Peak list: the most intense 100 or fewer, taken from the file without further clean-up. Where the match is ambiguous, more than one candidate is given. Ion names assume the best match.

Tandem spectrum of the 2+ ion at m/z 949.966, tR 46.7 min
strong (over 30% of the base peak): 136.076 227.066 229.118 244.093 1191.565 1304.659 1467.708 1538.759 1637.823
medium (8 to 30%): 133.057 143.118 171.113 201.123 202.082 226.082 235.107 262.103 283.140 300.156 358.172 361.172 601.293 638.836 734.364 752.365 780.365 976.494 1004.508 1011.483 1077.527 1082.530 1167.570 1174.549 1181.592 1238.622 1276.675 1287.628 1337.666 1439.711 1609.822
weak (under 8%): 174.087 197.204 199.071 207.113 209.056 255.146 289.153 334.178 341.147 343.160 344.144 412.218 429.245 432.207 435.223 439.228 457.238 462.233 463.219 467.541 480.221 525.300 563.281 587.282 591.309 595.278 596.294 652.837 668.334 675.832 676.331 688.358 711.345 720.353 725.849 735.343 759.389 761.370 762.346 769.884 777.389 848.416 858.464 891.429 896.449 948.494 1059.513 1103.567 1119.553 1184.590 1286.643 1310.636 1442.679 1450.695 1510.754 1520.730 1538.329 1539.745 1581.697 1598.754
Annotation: 262.103 [y2+ +EN], 361.172 [y3+ +V], 432.207 [y4+ +A], 595.278 [y5+ +Y], 1119.553 [y11+], 1442.679 [y14+ +GEH], 1598.754 [y16+ +GV], 202.082 [b2+ +NS], 358.172 [b4+ +VG], 457.238 [b5+ +V], 780.365 [b8+ +GEH], 976.494 [b10+ +PV], 1077.527 [b11+ +T], 1191.565 [b13+ +GG], 596.294 [b13++], 1304.659 [b14+ +I], 652.837 [b14++], 1467.708 [b15+ +Y], 734.364 [b15++], 1538.759 [b16+ +A], 769.884 [b16++], 1637.823 [b17+ +V], 244.093 [y2-H2O+], 343.160 [y3-H2O+], 344.144 [y3-NH3+], 1004.508 [y10-H2O+], 1238.622 [y12-H2O+], 283.140 [b3-H2O+], 341.147 [b4-NH3+], 439.228 [b5-H2O+], 762.346 [b8-H2O+], 1059.513 [b11-H2O+], 1174.549 [b13-NH3+], 587.282 [b13-H2O++], 1286.643 [b14-H2O+], 1287.628 [b14-NH3+], 1450.695 [b15-NH3+], 725.849 [b15-NH3++], 1520.730 [b16-H2O+], 761.370 [b16-NH3++], 174.087 [a2+], 429.245 [a5+], 752.365 [a8+], 948.494 [a10+], 1510.754 [a16+], 1609.822 [a17+], 143.118 [GI-CO internal], 171.113 [GI internal], 201.123 [VT internal], 207.113 [YA-CO internal], 229.118 [VE internal], 235.107 [YA internal], 300.156 [AVE internal], 334.178 [GIY internal], 412.218 [PVTGG internal], 463.219 [YAVE internal], 525.300 [PVTGGI internal], 136.076 [Y immonium]
Proposed sequence: NSVGVGEHPVTGGIYAVEN - firm, 99%
Calculated mass: 1897.9170 Da
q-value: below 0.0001
Protein: Pyrroloquinoline quinone-dependent pyranose dehydrogenase beta-propeller domain-containing protein (SMACR_09305, A0A8S8ZWW0)
Protein positions: 217-235
Protein's organism: Sordaria macrospora
Measured neutral mass: 1897.917 Da
Specificity: one end was not made by the enzyme

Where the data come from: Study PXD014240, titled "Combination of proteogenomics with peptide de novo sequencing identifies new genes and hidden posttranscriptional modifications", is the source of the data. Organism(s): Sordaria macrospora. Experimental condition: strain: R19027 (wild type); genotype: wild type; genome: PRJNA391581; material: mycelium; time: 7 days; medium: BMM liquid medium; method: trypsin digestion, pH 8. Proteins were cut into peptides with trypsin.